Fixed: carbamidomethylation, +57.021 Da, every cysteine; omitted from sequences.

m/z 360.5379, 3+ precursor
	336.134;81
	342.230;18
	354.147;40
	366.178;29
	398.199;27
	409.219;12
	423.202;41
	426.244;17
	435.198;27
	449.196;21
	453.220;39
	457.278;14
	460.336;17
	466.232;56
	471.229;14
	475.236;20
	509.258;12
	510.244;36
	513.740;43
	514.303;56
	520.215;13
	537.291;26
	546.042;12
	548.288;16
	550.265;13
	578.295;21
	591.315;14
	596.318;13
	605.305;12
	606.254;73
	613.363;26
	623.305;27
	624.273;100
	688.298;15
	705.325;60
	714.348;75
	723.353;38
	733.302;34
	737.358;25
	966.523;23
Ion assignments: 366.178 (b3); 426.244 (y8 2+); 457.278 (y4); 475.236 (y9-NH3 2+); 514.303 (y5); 548.288 (b5-H2O); 605.305 (b6-H2O); 613.363 (y6); 623.305 (b6); 737.358 (b7)
Possible identities:
* IDHTVGNVPK (confidence 0.98)
Modified residues: none | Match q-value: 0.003 | Order not shown by the fragments: I1-D2, V8-K10

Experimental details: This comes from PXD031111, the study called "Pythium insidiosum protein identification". Material from Pythium sp. PV So7 was analysed. Digest: trypsin. Measured on Bruker Daltonics micrOTOF series.